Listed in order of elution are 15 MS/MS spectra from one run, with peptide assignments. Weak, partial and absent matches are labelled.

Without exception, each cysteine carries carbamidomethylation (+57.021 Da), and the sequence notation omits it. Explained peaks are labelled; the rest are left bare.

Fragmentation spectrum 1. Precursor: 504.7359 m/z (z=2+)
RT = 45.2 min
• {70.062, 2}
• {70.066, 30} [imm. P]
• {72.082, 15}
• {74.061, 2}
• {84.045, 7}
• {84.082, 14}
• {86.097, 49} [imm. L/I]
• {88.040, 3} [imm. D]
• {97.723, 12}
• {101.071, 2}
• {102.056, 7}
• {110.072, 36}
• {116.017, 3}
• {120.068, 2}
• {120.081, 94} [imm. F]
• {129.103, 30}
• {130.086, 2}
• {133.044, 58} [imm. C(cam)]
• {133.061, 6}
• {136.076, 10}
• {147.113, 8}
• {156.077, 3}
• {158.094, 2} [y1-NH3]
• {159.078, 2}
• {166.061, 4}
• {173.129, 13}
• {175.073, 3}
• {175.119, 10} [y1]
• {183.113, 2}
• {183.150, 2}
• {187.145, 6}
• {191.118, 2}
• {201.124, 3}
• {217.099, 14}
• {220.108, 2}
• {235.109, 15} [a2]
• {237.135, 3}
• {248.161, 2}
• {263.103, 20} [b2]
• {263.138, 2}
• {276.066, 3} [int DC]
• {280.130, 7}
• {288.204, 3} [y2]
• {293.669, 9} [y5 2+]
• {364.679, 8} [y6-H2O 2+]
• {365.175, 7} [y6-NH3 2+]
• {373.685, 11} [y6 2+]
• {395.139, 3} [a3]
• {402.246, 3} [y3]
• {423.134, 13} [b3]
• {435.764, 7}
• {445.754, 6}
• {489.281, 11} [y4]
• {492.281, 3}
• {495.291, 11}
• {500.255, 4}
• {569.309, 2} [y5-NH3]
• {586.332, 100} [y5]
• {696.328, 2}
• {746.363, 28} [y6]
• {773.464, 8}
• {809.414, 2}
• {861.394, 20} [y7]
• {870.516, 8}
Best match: FDCPSNLR
Confidence in the match: high, 99%
Calculated mass: 1007.4495 Da
Explained intensity: 64%
Observed mass: 1007.457 Da

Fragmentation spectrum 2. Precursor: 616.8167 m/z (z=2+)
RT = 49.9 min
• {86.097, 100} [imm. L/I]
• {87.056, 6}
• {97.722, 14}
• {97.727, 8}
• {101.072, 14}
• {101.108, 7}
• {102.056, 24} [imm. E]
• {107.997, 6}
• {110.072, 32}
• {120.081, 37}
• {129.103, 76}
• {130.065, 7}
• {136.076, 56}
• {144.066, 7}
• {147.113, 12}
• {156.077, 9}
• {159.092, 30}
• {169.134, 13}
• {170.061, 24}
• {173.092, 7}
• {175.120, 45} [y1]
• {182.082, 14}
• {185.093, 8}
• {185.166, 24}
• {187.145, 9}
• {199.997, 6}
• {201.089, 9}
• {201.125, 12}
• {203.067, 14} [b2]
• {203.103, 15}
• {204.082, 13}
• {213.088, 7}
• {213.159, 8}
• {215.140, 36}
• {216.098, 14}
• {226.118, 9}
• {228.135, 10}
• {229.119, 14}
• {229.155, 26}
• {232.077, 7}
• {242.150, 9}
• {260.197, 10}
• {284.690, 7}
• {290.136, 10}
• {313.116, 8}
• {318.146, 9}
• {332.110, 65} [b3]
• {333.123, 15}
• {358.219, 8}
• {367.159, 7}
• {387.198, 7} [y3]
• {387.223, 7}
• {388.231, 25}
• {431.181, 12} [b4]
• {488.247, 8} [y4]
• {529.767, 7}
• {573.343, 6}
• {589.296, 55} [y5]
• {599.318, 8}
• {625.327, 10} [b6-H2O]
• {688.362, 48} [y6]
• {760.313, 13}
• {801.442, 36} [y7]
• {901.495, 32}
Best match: SDEVLVTTPDR as its M+1 isotope
Confidence in the match: high, 99%
Calculated mass: 1230.6092 Da
Explained intensity: 35%
Observed mass: 1231.619 Da (M+1 peak)

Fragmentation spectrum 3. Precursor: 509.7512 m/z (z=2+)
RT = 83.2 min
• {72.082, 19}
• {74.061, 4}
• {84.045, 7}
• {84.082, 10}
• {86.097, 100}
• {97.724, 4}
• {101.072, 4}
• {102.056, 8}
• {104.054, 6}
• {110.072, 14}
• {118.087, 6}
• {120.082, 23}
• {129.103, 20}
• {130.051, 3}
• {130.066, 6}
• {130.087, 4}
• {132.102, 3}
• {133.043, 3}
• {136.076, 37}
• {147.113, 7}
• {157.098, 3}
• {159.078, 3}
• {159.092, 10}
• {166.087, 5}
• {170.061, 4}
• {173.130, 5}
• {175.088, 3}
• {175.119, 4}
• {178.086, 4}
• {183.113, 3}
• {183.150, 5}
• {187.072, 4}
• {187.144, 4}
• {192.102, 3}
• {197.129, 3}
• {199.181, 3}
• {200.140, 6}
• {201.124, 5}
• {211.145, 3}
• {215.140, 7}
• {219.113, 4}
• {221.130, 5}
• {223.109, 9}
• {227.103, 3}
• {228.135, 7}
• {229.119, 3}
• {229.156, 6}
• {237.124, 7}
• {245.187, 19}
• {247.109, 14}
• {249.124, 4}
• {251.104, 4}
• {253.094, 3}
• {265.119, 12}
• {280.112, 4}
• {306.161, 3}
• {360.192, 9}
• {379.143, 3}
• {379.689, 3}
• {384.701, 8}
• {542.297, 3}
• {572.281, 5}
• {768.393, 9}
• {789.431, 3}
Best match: no reliable match
Observed mass: 1017.488 Da

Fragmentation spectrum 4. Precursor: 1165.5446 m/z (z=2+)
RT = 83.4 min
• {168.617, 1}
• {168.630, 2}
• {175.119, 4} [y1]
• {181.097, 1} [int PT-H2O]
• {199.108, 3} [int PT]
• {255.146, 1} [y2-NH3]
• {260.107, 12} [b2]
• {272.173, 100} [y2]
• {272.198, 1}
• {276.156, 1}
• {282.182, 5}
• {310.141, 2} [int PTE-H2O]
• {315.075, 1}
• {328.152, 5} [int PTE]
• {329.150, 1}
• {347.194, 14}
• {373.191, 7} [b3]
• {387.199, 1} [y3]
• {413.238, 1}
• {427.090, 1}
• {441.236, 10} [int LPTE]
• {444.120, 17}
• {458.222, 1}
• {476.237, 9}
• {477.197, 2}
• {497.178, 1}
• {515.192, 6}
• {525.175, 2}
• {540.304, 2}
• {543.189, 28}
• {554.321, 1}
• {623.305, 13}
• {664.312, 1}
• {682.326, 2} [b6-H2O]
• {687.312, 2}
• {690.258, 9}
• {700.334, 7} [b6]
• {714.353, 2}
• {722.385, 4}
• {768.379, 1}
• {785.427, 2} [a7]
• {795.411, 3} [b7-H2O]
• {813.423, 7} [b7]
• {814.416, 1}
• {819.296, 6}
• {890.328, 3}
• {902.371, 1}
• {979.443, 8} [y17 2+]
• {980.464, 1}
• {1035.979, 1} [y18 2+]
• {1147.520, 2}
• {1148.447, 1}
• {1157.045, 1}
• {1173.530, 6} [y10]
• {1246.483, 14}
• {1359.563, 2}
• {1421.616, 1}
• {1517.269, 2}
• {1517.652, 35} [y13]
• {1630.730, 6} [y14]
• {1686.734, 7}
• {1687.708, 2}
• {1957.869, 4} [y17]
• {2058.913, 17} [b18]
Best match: VCLPTELPCSPTSSNHYDPR
Confidence in the match: fairly high, 90%
Calculated mass: 2329.0467 Da
Explained intensity: 58%
Observed mass: 2329.075 Da

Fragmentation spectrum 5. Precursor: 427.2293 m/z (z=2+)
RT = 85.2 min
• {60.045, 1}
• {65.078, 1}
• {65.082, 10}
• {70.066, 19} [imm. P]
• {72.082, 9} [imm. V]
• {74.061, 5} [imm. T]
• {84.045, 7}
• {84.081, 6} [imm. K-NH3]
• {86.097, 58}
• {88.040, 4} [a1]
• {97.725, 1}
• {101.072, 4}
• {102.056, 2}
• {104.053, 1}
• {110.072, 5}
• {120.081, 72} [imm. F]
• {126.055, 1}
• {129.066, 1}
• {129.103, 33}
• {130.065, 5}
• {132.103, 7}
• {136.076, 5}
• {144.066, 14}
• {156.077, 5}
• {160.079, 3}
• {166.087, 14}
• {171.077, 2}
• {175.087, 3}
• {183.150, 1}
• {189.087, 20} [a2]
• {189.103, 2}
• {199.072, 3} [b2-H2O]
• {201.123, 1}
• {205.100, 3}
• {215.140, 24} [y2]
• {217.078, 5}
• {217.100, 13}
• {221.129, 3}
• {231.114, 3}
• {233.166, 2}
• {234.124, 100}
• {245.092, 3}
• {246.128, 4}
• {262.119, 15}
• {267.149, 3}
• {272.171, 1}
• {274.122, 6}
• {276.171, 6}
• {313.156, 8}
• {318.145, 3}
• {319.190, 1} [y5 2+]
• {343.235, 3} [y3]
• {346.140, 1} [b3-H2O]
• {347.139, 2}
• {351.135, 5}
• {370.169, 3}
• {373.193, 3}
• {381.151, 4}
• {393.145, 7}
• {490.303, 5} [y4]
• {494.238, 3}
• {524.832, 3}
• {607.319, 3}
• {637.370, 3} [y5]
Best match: DTFFKPV
Confidence in the match: medium, 65%
Other possibilities: something unlisted - very low, 35%
Observed mass: 852.444 Da

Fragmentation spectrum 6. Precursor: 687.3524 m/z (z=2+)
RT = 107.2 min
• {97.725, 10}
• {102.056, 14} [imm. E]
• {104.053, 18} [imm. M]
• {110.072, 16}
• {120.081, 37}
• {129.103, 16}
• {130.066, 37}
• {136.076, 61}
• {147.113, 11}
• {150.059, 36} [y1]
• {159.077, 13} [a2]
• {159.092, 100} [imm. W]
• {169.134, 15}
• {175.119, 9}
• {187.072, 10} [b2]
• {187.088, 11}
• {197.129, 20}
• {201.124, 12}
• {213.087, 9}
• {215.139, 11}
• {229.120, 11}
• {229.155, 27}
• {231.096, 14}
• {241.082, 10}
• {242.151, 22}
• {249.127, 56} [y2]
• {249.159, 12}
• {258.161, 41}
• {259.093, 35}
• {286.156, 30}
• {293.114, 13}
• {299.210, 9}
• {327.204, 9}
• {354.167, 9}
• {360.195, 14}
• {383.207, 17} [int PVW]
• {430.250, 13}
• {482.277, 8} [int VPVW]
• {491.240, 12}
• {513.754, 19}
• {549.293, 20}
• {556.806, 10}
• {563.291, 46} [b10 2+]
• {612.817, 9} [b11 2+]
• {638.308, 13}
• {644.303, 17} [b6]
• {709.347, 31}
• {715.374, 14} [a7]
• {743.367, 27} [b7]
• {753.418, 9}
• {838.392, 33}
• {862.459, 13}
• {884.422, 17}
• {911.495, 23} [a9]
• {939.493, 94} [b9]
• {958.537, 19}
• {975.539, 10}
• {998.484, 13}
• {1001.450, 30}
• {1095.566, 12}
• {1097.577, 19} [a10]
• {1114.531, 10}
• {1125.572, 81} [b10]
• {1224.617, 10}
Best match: GESVDRVPVWVM
Confidence in the match: high, 98%
Calculated mass: 1372.6809 Da
Explained intensity: 42%
Observed mass: 1372.690 Da

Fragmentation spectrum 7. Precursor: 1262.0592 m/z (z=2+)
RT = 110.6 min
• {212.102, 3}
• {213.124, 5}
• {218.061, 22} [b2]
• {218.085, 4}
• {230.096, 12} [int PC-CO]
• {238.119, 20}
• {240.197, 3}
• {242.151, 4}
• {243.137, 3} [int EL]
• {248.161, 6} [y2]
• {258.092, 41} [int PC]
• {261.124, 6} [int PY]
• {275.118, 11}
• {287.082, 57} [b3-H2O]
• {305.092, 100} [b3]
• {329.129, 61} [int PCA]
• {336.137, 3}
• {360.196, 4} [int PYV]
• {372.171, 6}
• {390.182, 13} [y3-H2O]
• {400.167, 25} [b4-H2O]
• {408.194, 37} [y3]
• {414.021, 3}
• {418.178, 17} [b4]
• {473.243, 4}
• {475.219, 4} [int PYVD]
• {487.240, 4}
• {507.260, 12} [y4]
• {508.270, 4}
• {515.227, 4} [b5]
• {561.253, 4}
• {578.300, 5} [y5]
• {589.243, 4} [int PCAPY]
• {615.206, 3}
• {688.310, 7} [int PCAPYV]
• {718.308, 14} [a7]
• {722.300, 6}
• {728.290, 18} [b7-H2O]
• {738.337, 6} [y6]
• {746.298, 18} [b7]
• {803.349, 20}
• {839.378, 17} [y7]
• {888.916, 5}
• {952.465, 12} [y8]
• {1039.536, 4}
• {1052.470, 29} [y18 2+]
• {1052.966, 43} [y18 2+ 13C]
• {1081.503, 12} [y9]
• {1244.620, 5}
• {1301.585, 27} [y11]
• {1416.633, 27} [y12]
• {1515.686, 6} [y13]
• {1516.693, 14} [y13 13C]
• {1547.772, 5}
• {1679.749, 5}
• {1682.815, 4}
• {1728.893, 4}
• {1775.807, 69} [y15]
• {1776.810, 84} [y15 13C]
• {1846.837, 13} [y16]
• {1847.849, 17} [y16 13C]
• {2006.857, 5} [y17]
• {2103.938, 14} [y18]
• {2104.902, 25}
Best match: CGSLPCAPYVDGYELTCAVCTK as its M+2 isotope
Confidence in the match: high, 99%
Calculated mass: 2520.0793 Da
Explained intensity: 84%
Observed mass: 2522.104 Da (M+2 peak)

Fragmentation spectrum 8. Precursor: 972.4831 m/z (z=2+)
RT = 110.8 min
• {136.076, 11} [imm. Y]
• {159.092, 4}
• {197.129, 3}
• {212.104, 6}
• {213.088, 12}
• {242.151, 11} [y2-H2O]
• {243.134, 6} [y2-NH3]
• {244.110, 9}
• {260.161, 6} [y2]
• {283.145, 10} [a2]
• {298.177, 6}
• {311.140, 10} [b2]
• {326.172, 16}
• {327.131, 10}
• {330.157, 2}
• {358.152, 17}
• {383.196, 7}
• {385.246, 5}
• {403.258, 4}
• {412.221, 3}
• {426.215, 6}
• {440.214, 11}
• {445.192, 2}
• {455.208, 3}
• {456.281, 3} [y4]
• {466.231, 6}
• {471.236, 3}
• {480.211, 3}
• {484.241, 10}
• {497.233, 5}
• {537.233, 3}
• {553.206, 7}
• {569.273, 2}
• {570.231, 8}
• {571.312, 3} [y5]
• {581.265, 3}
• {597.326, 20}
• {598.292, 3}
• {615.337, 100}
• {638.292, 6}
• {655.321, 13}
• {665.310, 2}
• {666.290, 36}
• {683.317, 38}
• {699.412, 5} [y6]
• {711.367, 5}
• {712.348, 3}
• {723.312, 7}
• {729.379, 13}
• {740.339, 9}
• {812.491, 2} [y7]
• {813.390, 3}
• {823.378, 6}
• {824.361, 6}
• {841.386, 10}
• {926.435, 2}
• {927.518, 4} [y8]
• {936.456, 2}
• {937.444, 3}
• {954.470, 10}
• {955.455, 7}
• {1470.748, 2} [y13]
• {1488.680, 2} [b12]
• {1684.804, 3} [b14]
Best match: YFYSDQNVDIKDPVQL
Confidence in the match: fairly high, 90%
Calculated mass: 1942.9313 Da
Explained intensity: 14%
Observed mass: 1942.952 Da

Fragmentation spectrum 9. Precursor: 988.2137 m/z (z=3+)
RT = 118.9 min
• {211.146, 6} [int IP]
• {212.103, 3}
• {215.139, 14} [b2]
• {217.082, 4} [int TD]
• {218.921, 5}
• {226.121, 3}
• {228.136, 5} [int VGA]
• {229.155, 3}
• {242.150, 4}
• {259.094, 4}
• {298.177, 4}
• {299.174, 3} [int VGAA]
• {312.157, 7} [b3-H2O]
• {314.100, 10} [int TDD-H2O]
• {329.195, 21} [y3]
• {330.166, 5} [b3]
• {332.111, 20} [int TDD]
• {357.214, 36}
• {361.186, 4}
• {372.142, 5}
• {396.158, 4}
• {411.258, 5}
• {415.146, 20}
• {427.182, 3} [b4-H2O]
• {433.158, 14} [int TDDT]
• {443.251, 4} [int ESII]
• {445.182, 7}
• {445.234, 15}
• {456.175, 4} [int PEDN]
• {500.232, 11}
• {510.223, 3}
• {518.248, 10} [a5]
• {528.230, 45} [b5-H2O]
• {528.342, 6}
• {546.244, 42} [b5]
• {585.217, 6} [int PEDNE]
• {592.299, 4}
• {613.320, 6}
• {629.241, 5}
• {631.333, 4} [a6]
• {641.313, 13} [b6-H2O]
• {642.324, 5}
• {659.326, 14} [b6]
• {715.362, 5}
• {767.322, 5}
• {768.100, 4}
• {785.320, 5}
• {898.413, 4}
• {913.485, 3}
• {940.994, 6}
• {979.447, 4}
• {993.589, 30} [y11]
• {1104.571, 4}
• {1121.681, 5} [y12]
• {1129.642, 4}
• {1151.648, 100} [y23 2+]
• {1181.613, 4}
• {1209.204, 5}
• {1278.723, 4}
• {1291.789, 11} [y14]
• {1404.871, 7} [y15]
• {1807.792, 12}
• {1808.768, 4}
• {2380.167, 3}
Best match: ITDDTIPEDNESIILGLKPGVGAALVPGR as its M+2 isotope
Confidence in the match: fairly high, 90%
Calculated mass: 2959.5866 Da
Explained intensity: 63%
Observed mass: 2961.619 Da (M+2 peak)

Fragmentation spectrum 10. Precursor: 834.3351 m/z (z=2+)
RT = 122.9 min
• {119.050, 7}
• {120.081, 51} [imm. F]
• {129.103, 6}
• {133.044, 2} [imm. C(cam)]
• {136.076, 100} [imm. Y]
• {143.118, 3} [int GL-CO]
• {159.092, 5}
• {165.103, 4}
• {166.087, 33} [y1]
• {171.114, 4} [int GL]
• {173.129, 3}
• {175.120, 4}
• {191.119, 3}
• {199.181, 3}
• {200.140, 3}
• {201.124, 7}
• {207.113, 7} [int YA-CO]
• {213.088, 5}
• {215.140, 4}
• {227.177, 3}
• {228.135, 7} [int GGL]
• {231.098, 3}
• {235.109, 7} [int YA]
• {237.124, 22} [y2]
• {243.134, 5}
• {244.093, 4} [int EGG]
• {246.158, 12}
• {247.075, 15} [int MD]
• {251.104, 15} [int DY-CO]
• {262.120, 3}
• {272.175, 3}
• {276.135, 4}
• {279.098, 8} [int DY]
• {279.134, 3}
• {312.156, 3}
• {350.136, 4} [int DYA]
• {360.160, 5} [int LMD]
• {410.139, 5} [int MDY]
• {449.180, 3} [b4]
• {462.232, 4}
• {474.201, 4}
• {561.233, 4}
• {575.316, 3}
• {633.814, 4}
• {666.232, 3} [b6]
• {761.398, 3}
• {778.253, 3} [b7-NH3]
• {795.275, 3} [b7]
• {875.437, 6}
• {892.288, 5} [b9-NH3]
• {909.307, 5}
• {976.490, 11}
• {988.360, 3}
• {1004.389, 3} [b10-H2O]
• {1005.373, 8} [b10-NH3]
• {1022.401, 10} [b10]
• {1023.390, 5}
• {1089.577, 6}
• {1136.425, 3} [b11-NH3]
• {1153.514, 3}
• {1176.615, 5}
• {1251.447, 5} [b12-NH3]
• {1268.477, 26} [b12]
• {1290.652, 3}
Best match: YGNNGCEGGLMDYAF
Confidence in the match: high, 99%
Calculated mass: 1666.6392 Da
Explained intensity: 69%
Observed mass: 1666.656 Da

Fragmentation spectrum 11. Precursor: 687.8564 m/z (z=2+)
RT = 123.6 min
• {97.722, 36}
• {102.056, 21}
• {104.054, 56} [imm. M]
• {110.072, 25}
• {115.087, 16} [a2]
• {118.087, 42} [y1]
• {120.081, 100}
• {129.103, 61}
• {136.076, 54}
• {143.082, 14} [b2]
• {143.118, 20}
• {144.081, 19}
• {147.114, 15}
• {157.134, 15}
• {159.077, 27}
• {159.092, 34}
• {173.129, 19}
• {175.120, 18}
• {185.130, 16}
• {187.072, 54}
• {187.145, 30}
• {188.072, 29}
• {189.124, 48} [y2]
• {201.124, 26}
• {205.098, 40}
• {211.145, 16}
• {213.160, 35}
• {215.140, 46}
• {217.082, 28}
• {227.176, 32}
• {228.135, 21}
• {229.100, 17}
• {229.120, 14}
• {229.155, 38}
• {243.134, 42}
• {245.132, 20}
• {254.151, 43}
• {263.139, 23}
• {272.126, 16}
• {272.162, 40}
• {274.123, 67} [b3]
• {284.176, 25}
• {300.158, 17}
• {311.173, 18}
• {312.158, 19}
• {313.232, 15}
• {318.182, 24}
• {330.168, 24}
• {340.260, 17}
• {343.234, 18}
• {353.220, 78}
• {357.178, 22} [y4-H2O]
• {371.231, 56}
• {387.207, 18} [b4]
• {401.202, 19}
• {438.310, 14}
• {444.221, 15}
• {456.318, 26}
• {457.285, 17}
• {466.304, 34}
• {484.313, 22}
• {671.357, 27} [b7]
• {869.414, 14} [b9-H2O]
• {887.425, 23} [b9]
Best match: AAMLQGVDTLADAV
Confidence in the match: high, 99%
Calculated mass: 1373.6861 Da
Explained intensity: 18%
Observed mass: 1373.698 Da

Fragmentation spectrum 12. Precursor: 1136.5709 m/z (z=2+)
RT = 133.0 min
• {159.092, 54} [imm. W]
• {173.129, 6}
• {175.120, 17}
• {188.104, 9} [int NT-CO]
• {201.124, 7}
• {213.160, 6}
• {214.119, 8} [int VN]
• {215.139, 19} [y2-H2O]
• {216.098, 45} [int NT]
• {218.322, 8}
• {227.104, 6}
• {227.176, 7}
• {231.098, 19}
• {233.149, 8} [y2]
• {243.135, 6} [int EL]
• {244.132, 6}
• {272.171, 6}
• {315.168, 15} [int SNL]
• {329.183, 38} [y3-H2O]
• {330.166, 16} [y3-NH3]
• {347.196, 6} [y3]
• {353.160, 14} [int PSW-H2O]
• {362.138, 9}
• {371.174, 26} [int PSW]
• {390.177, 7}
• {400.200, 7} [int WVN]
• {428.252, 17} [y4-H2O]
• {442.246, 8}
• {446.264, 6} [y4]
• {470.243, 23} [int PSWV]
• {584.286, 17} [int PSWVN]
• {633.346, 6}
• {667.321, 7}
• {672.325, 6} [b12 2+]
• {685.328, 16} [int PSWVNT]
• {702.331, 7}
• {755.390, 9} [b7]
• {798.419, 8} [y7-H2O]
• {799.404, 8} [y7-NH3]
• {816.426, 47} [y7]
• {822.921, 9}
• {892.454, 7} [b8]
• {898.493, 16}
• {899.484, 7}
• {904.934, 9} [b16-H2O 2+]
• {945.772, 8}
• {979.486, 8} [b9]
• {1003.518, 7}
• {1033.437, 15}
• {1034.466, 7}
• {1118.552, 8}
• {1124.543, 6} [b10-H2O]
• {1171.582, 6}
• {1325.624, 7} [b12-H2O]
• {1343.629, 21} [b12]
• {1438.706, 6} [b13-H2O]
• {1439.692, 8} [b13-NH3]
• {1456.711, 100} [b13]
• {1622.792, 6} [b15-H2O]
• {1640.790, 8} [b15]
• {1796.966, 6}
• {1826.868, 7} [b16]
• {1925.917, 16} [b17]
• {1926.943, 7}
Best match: AVDELNLHSYSNLPSWVNTL
Confidence in the match: fairly high, 90%
Calculated mass: 2271.1172 Da
Explained intensity: 74%
Observed mass: 2271.127 Da

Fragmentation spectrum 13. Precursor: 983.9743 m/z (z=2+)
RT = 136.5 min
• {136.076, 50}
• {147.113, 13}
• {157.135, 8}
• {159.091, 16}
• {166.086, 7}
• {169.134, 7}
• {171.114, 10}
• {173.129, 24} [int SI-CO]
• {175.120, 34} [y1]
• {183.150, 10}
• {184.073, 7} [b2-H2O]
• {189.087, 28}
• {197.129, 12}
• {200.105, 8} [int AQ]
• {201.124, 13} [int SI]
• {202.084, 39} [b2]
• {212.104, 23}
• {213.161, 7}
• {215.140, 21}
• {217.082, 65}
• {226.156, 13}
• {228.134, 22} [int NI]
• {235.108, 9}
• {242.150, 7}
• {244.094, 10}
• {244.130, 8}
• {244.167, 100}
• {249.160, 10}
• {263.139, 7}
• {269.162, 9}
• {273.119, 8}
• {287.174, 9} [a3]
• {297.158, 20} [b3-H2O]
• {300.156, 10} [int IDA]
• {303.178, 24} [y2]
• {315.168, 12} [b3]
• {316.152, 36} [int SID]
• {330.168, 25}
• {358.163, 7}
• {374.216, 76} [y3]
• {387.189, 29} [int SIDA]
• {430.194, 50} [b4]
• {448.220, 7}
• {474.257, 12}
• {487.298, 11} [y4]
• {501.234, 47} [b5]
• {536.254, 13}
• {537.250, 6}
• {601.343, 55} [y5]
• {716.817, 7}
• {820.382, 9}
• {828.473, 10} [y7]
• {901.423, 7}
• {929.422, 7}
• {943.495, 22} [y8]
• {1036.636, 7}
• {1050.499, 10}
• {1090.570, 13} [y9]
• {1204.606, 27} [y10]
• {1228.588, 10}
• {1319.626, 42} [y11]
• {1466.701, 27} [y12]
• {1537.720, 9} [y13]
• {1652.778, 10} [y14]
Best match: [Carbamyl]-ASIDAFDNFDNINLAQR
Confidence in the match: fairly high, 90%
Calculated mass: 1965.9181 Da
Explained intensity: 54%
Observed mass: 1965.934 Da

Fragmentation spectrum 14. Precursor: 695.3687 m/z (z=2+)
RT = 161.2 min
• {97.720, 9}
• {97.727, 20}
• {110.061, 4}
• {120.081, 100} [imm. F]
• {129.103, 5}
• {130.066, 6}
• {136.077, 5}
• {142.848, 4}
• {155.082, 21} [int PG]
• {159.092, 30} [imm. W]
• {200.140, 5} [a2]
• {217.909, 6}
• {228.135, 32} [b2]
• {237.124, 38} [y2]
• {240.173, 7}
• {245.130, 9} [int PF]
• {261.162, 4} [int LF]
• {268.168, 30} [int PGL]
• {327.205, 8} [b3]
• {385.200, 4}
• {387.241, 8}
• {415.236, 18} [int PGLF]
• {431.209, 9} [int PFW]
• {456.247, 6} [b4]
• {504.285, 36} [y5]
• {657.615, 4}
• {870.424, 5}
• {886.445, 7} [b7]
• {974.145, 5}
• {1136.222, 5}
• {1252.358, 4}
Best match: INVEPFWPGLFA
Confidence in the match: fairly high, 85%
Other possibilities: something unlisted - very low, 15%
Calculated mass: 1388.7129 Da
Explained intensity: 78%
Observed mass: 1388.723 Da

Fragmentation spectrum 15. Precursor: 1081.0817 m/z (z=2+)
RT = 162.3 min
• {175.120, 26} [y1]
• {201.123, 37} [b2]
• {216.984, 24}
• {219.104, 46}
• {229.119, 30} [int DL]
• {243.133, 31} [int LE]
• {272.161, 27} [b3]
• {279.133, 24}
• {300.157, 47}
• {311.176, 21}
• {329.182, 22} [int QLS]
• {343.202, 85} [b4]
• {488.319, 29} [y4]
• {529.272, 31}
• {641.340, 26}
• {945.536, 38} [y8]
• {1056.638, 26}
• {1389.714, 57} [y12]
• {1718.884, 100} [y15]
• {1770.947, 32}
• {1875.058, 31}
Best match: LSAAVTDLSDLEEQLSSILR as its M+1 isotope
Confidence in the match: fairly high, 90%
Calculated mass: 2159.1321 Da
Explained intensity: 61%
Observed mass: 2160.149 Da (M+1 peak)

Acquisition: The sample was taken from Nematostella vectensis. Three female polyps per tube frozen in liquid nitrogen, lysed in 8 M urea/400 mM ammonium bicarbonate, centrifuged, BCA assay; 10 µg protein analysed by LC-MS/MS on Q Exactive Plus, label-free quantification, technical triplicates. Proteins were proteolysed with trypsin. Fragmentation method: HCD.